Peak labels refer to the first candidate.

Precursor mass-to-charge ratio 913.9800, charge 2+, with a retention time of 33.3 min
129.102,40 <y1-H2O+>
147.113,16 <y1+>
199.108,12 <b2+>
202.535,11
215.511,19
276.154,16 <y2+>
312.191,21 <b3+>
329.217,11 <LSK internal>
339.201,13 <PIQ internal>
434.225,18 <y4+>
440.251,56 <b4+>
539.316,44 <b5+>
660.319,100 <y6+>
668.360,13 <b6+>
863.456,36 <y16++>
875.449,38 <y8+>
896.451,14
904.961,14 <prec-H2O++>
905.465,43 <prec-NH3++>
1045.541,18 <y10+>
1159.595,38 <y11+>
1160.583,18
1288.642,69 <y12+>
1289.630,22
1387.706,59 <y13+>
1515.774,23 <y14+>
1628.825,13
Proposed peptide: TPIQVENGLSKPESAEK (almost certain)
Precursor mass error: +1.8 ppm
Precursor neutral mass: 1825.945 Da
Order taken from the database: G8-L9, S10-K11, P12-E13, S14-A15

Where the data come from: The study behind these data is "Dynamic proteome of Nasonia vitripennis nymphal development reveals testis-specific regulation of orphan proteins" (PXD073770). The sample originates from Nasonia vitripennis. The protease used was trypsin. Which instrument? Q Exactive HF.